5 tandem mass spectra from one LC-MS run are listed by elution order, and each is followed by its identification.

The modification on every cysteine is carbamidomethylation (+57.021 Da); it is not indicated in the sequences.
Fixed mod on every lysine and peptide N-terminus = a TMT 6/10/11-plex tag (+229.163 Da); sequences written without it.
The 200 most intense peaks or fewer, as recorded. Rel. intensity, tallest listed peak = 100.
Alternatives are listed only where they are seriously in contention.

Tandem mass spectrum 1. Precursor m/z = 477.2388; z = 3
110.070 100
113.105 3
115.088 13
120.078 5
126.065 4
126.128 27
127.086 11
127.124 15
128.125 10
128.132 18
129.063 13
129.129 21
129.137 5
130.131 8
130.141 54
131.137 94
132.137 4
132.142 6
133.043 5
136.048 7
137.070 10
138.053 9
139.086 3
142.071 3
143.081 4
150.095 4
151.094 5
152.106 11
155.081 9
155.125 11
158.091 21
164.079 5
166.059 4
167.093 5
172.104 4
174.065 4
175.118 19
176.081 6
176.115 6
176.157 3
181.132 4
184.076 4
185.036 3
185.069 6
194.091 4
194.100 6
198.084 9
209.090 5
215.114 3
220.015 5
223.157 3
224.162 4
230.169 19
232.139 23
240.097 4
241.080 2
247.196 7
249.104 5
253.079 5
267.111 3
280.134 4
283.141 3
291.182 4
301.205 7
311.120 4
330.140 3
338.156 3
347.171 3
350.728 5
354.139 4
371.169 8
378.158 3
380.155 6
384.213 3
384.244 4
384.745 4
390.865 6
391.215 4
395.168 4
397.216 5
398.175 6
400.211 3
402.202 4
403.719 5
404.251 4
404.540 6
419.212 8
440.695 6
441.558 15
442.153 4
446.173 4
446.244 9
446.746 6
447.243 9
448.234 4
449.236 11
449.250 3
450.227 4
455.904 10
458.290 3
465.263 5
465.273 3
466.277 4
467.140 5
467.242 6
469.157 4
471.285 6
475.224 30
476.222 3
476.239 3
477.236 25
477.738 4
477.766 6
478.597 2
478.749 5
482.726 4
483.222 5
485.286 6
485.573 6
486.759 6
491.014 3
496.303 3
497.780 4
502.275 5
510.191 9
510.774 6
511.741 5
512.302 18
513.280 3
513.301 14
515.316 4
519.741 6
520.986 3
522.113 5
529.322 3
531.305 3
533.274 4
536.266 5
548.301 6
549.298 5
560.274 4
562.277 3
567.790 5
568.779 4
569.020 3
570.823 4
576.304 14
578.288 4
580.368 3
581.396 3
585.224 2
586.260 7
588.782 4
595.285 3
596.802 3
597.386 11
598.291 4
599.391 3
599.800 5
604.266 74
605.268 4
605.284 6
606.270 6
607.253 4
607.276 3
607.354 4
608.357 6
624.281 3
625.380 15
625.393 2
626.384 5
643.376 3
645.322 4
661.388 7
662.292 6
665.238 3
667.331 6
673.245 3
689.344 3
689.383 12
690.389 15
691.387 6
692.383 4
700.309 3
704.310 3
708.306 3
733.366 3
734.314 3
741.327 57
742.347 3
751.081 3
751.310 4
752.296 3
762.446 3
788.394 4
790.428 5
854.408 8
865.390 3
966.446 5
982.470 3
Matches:
- AM(ox)QLHEQDGR (prob. 0.99)
Chemical formula: C55[13C]4H97N18[15N]O20S
What each peak is:
- immonium H, 110.070
- reporter ion, 131.137
- y5, 604.266
- y6, 741.327
- reporter ion, 130.141
- y4, 475.224
- reporter ion, 126.128
- parent+++, 477.236
- y2, 232.139
- y1-NH3, 158.091
- reporter ion, 129.129
- y1, 175.118
- whole tag, 230.169
- reporter ion, 128.132
- b3-CH4SO, 512.302
- b4-CH4SO, 625.380
- reporter ion, 127.124
- b3, 576.304
- b4, 689.383
- parent-CH4SO+++, 455.904
- reporter ion, 128.125
- HEQD internal, 510.191
- y7, 854.408
- reporter ion, 130.131
- y6++, 371.169
- b1, 301.205
- y5-H2O, 586.260
- a4, 661.388
- reporter ion M+1, 132.142
- a3, 548.301
- reporter ion, 129.137
- y8-NH3++, 483.222
- b4-CH4SO M+1, 626.384
- y5 M+1, 605.268
- y8-H2O++, 482.726
- HEQ internal, 395.168
- b7-H2O++, 533.274
- b2-CH4SO, 384.244
- b2, 448.234
- y2-NH3, 215.114
- y3, 347.171
- y8, 982.470
- y3-NH3, 330.140
- b5-CH4SO, 762.446

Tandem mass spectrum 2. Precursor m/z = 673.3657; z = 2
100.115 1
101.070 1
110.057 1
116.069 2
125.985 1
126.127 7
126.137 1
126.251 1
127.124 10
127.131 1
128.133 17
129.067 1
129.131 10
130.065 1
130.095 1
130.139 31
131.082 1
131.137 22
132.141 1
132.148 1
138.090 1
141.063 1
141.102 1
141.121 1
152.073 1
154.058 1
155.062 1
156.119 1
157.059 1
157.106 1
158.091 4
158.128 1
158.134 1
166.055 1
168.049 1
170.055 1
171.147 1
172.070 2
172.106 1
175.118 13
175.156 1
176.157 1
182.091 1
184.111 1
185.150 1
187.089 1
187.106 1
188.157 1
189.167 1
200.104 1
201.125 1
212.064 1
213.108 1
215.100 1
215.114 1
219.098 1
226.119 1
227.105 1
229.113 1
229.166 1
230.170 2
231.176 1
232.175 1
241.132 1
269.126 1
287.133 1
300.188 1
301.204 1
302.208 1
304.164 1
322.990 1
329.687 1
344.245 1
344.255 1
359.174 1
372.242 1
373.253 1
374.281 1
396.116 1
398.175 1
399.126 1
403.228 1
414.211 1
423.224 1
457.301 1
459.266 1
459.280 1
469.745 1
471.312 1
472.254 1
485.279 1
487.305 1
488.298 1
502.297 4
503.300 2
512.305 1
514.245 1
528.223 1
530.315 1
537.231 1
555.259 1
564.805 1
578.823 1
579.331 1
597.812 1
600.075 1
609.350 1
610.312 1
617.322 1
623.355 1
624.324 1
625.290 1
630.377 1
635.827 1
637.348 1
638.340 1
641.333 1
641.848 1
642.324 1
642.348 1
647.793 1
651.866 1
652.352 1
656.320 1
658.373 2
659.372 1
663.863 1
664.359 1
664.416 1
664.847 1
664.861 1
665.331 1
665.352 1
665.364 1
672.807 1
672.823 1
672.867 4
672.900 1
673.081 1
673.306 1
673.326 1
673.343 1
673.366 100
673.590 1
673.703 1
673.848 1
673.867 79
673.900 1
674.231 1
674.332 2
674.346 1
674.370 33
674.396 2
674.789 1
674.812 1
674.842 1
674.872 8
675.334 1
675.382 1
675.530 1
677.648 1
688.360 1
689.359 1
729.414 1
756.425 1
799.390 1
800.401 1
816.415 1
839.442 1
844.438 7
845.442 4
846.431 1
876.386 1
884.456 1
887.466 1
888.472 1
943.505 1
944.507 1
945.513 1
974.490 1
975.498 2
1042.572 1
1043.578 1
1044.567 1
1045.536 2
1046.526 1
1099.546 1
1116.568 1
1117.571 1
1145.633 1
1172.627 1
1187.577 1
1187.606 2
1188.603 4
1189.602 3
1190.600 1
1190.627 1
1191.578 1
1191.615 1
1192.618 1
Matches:
- AASAQADVVER (prob. 0.99)
Chemical formula: C53[13C]4H97N16[15N]O20
What each peak is:
- parent++, 673.366
- reporter ion, 130.139
- reporter ion, 131.137
- reporter ion, 128.133
- y1, 175.118
- reporter ion, 129.131
- reporter ion, 127.124
- b7, 844.438
- reporter ion, 126.127
- y4, 502.297
- y1-NH3, 158.091
- b7 M+1, 845.442
- y10, 1045.536
- whole tag, 230.170
- y4 M+1, 503.300
- b5, 658.373
- b2, 372.242
- parent-H2O++, 664.359
- b9, 1042.572
- b8, 943.505
- y2-NH3, 287.133
- y6, 688.360
- y9, 974.490
- b4, 530.315
- b6, 729.414
- reporter ion, 127.131
- y6 M+1, 689.359
- reporter ion M+1, 132.141
- b5-NH3, 641.333
- AQ internal, 200.104
- b3, 459.280
- parent-H2O++ M+1, 664.861
- b8 M+1, 944.507
- b8 M+2, 945.513
- y7-NH3, 799.390
- a2, 344.245
- b4-H2O, 512.305
- y4-NH3, 485.279
- y5, 617.322
- parent-H2O++ M+2, 665.364
- y2, 304.164
- y7, 816.415
- y8, 887.466
- immonium Q, 101.070
- b9 M+1, 1043.578
- b5 M+1, 659.372
- parent-NH3++, 664.847
- y8 M+1, 888.472
- parent-NH3++ M+1, 665.352
- y3, 403.228
- b1, 301.204
- a5, 630.377
- whole tag M+1, 231.176

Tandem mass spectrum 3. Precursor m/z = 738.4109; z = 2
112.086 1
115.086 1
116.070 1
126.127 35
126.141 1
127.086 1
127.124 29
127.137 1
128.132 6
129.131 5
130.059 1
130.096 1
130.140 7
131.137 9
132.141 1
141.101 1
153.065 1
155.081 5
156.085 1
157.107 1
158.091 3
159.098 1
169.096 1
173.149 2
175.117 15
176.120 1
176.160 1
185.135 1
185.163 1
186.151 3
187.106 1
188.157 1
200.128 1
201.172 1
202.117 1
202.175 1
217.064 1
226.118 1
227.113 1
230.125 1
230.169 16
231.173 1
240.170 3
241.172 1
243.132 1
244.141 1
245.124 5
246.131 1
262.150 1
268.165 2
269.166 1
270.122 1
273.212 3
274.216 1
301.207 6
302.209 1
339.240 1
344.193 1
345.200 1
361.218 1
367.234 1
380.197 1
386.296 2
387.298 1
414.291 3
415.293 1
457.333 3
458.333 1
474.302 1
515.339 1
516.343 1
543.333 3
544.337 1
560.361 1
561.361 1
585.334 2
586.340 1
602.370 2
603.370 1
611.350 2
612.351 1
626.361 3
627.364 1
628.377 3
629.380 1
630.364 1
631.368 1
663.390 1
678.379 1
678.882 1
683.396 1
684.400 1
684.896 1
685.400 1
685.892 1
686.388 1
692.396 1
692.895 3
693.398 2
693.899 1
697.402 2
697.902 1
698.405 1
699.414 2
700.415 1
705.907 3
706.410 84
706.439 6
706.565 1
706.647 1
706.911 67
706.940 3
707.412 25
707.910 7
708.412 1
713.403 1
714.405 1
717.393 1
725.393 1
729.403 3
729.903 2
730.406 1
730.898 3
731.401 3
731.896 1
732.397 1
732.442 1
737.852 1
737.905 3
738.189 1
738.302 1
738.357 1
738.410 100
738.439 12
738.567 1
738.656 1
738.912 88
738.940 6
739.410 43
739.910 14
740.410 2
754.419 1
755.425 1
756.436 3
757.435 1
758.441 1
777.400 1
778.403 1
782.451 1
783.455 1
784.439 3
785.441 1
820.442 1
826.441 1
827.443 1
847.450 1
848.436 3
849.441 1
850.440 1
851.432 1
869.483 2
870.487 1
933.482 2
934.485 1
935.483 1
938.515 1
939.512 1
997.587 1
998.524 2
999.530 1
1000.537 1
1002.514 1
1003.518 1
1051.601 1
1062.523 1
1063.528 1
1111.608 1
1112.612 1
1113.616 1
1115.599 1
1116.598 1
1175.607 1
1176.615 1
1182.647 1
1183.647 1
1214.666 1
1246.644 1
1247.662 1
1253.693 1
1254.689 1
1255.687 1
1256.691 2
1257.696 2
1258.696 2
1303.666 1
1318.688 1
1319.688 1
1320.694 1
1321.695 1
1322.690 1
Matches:
- AIESM(ox)APGIVSR (prob. 0.99)
Chemical formula: C60[13C]4H111N16[15N]O20S
What each peak is:
- parent++, 738.410
- parent-CH4SO++, 706.410
- reporter ion, 126.127
- reporter ion, 127.124
- whole tag, 230.169
- y1, 175.117
- reporter ion, 131.137
- reporter ion, 130.140
- reporter ion, 128.132
- b1, 301.207
- y2-NH3, 245.124
- reporter ion, 129.131
- b3, 543.333
- a1, 273.212
- y1-NH3, 158.091
- b6, 848.436
- b2, 414.291
- parent-H2O++, 729.403
- b6-CH4SO, 784.439
- y6, 628.377
- a4, 602.370
- parent-H2O++ M+1, 729.903
- PGI internal, 268.165
- y7, 699.414
- y9-CH4SO, 869.483
- a2, 386.296
- y10-CH4SO, 998.524
- y6-NH3, 611.350
- y9, 933.482
- y11-CH4SO, 1111.608
- whole tag M+1, 231.173
- y2, 262.150
- b6 M+1, 849.441
- y10, 1062.523
- b5, 777.400
- y6 M+1, 629.380
- b8-CH4SO, 938.515
- y11-CH4SO M+1, 1112.612
- b4, 630.364
- y11, 1175.607
- y1 M+1, 176.120
- b5-CH4SO, 713.403
- parent-H2O++ M+2, 730.406
- y8-CH4SO, 782.451
- b6-CH4SO M+1, 785.441
- y10-CH4SO M+1, 999.530
- y9-CH4SO M+1, 870.487
- y3-NH3, 344.193
- y9 M+1, 934.485
- a3, 515.339
- b9, 1115.599
- b8, 1002.514
- b5-CH4SO M+1, 714.405
- y7 M+1, 700.415
- b6 M+2, 850.440
- b9-CH4SO, 1051.601
- a4 M+1, 603.370
- a1 M+1, 274.216
- reporter ion, 127.137
- y10 M+1, 1063.528
- reporter ion M+1, 132.141
- b3 M+1, 544.337
- PGI internal M+1, 269.166
- immonium R-NH3, 112.086
- b8-CH4SO M+1, 939.512
- b1 M+1, 302.209
- y11 M+1, 1176.615
- b10, 1214.666
- y8-CH4SO M+1, 783.455
- b2 M+1, 415.293
- a2 M+1, 387.298
- y3, 361.218
- b5 M+1, 778.403
- y1-H2O, 157.107
- a6, 820.442
- APG internal, 226.118
- y9 M+2, 935.483
- b9 M+1, 1116.598
- PGIV internal, 367.234
- b8 M+1, 1003.518
- y11-CH4SO M+2, 1113.616
- a3 M+1, 516.343
- y2-H2O, 244.141
- y10-CH4SO M+2, 1000.537
- y4, 474.302

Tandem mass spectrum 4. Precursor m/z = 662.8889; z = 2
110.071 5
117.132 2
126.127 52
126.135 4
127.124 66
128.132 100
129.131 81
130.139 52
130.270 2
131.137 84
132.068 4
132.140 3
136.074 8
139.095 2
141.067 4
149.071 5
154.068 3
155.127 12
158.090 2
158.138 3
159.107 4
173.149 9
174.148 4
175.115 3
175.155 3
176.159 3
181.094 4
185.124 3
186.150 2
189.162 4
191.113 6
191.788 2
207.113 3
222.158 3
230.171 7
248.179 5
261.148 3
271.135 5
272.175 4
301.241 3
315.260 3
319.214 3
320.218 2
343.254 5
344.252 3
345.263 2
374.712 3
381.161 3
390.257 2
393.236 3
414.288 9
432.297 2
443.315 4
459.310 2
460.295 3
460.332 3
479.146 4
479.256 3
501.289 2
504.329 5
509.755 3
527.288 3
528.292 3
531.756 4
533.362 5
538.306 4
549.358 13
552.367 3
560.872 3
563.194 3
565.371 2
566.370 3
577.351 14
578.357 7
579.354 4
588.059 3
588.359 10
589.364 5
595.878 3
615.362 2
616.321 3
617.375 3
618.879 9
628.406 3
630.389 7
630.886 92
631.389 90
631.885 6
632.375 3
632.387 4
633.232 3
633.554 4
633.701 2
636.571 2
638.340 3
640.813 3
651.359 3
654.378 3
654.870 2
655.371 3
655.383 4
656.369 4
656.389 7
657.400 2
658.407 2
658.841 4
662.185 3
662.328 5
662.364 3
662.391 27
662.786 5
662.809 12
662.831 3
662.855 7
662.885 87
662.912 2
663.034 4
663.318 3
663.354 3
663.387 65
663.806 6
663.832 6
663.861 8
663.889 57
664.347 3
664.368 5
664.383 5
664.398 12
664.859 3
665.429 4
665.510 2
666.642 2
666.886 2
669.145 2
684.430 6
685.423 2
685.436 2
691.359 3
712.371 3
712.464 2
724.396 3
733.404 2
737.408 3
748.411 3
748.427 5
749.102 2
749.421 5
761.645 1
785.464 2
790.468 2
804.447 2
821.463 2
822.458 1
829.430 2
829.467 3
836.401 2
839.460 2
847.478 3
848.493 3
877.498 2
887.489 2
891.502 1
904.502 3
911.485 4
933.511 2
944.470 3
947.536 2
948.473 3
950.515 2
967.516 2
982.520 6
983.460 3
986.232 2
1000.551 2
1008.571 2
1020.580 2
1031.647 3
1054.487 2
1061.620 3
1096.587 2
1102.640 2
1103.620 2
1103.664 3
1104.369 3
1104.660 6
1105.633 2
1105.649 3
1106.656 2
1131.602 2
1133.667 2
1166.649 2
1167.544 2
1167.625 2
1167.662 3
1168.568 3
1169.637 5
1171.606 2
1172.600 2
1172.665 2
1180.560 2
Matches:
- LAYPM(ox)QK (prob. 0.95)
Chemical formula: C55[13C]8H103N11[15N]2O15S
What each peak is:
- reporter ion, 128.132
- parent-CH4SO++, 630.886
- parent-CH4SO++ M+1, 631.389
- parent++, 662.885
- reporter ion, 131.137
- reporter ion, 129.131
- reporter ion, 127.124
- reporter ion, 126.127
- reporter ion, 130.139
- b3, 577.351
- a3, 549.358
- b2, 414.288
- immonium Y, 136.074
- b4-H2O, 656.389
- b3 M+1, 578.357
- whole tag, 230.171
- parent-CH4SO++ M+2, 631.885
- y6, 982.520
- b1, 343.254
- y2, 504.329
- y4, 748.427
- y5, 911.485
- parent-CH4SO++ M+3, 632.387
- reporter ion, 126.135
- y4++, 374.712
- y3, 651.359
- reporter ion M+1, 132.140
- y5-CH4SO, 847.478
- parent-NH3++, 654.378
- a1, 315.260

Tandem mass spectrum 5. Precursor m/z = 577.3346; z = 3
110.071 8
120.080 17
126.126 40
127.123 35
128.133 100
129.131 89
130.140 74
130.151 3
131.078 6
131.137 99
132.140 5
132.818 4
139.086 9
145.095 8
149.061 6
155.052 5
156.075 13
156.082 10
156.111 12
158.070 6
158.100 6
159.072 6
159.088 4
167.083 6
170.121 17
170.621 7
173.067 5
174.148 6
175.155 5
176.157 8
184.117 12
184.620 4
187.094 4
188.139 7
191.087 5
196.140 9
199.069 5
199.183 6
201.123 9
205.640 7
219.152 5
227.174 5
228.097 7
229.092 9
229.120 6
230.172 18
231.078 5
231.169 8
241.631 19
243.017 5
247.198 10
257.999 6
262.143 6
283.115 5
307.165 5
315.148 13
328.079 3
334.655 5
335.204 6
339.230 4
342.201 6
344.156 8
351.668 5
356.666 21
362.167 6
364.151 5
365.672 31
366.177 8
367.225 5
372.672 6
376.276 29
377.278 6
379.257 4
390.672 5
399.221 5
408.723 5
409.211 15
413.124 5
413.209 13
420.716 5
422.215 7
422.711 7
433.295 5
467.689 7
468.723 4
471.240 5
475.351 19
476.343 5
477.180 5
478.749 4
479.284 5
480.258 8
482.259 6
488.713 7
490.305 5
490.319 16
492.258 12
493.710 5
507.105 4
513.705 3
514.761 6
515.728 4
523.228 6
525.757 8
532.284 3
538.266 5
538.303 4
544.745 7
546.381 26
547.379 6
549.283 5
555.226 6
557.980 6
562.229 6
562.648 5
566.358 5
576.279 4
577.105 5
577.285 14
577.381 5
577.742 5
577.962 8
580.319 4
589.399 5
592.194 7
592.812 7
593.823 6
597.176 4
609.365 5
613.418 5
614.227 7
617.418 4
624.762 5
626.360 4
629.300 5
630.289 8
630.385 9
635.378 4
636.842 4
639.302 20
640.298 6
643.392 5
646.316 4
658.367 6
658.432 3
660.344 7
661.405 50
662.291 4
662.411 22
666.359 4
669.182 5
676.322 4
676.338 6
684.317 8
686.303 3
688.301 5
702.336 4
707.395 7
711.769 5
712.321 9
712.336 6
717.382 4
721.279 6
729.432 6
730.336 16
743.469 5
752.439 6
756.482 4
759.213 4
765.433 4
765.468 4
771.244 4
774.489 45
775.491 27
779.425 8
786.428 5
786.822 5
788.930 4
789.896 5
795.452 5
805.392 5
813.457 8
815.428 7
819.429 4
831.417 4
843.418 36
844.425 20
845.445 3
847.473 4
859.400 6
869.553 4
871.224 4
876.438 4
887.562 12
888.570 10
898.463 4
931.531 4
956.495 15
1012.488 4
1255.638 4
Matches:
- HDM(ox)TLLLDAVK (prob. 0.99)
Chemical formula: C71[13C]8H134N16[15N]2O22S
What each peak is:
- reporter ion, 128.133
- reporter ion, 131.137
- reporter ion, 129.131
- reporter ion, 130.140
- y4, 661.405
- y5, 774.489
- reporter ion, 126.126
- b5, 843.418
- reporter ion, 127.123
- b4++, 365.672
- y1, 376.276
- y5 M+1, 775.491
- y3, 546.381
- y4 M+1, 662.411
- b4-H2O++, 356.666
- b5 M+1, 844.425
- y2, 475.351
- b2++, 241.631
- whole tag, 230.172
- b4, 730.336
- b6, 956.495
- b5-H2O++, 413.209
- b3++, 315.148
- y6, 887.562
- b1++, 184.117
- y6 M+1, 888.570
- immonium H, 110.071
- b4++ M+1, 366.177
- b5-CH4SO, 779.425
- b5++, 422.215
- b8++, 592.812
- a5, 815.428
- LLD internal, 342.201
- y3 M+1, 547.379
- y1 M+1, 377.278
- b4-H2O, 712.336
- b2, 482.259
- LDAV internal, 399.221
- y4-H2O, 643.392
- reporter ion M+1, 132.140
- b1, 367.225
- b3, 629.300
- b9, 1255.638
- b1++ M+1, 184.620
- y5-H2O, 756.482
- b6++, 478.749
- y6-H2O, 869.553
- a1, 339.230

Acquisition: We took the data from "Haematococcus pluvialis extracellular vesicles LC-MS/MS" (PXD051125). EVs isolated from culture medium; proteins extracted with an exosome protein kit, reduced with DTT, alkylated with iodoacetamide, trypsin digested, C18 desalted, TMT labelled, HPLC fractionated, LC-MS/MS, MaxQuant. Conditions of this sample: organism: Haematococcus pluvialis; material: extracellular vesicles from culture medium; treatment: high light (350 µmol/m2/s) and sodium acetate (45 mM) stress; extract: exosome protein extraction kit, tryptic peptides; method: TMT labelling, HPLC fractionation, LC-MS/MS. Digestion: trypsin.